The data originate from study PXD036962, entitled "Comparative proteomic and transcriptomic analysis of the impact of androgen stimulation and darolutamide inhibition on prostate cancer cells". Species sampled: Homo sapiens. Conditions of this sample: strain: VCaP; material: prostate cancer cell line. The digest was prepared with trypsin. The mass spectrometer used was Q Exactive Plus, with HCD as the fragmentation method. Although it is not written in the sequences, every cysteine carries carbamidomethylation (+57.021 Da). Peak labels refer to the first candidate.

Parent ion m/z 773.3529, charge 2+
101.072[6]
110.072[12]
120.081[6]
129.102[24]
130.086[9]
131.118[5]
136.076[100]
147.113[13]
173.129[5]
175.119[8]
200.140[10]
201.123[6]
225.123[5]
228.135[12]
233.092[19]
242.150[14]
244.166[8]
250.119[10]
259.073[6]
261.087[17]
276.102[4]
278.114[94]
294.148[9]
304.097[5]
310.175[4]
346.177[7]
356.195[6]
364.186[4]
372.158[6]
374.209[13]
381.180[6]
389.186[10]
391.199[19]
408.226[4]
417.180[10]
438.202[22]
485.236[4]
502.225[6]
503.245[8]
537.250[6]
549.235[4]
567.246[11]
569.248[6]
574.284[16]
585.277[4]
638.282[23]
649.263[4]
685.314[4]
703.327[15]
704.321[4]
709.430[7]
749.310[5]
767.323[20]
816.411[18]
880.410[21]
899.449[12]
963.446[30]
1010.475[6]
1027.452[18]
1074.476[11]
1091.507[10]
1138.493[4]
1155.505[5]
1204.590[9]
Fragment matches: y1 +K at 147.113, y2 +M[Oxidation] at 294.148, y3 +S at 381.180, y4 +G at 438.202, y5 +E at 567.246, y6 +A at 638.282, y7 +E at 767.323, y8 +L at 880.410, y9 +M[Oxidation] at 1027.452, y10 +Q at 1155.505, b2 +YN at 278.114, b3 +L at 391.199, y1-H2O at 129.102, y1-NH3 at 130.086, y5-CH4SO at 503.245, y5-H2O at 549.235, y6-CH4SO at 574.284, y7-CH4SO at 703.327, y7-H2O at 749.310, y8-CH4SO at 816.411, y9-CH4SO at 963.446, y10-CH4SO at 1091.507, y10-H2O++ at 569.248, y11-CH4SO at 1204.590, b2-NH3 at 261.087, b4-NH3 at 502.225, b5-NH3 at 649.263, a2 at 250.119, internal NL-CO at 200.140, internal NL at 228.135, internal LQ at 242.150, internal QM[Oxidation] at 276.102, internal NLQ at 356.195, internal LQM[Oxidation] at 389.186, imm Q at 101.072, imm Y at 136.076
Best hit: YNLQM[Oxidation]LEAEGSM[Oxidation]K
Probability correct: 99%
Modified residues: oxidation on M5 and oxidation on M12
Precursor error: +4.0 ppm
Share of listed intensity explained: 76%
Backbone bonds with an ion: 11 of 12
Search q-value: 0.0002
Source protein: FAD synthase (FLAD1, Q8NFF5)
Residues: 456-468